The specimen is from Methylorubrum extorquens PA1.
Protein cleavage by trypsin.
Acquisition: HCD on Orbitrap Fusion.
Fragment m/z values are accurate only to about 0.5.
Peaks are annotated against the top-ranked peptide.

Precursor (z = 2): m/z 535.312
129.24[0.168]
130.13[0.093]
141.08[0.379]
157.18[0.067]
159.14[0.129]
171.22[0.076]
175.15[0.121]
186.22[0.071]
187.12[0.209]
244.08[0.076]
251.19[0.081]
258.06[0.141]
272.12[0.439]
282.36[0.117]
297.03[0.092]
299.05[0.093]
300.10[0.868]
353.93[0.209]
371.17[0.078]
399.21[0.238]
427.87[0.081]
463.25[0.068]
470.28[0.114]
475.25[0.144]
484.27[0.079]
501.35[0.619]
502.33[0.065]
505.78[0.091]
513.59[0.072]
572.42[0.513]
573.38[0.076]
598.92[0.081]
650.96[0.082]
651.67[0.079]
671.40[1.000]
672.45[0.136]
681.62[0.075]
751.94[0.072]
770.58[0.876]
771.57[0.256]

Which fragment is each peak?
671.40 -> y7+, 770.58 -> y8+, 300.10 -> b2+, 501.35 -> y5+, 572.42 -> y6+, 272.12 -> a2+, 771.57 -> y8+ iso1, 399.21 -> b3+, 672.45 -> y7+ iso1, 159.14 -> immonium W, 175.15 -> y1+, 282.36 -> b2-H2O+, 470.28 -> a4+, 251.19 -> y5++, 484.27 -> y5-NH3+, 371.17 -> a3+, 573.38 -> y6+ iso1, 157.18 -> y1-H2O+, 502.33 -> y5+ iso1

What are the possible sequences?
LWVVAPGATR, probability 99%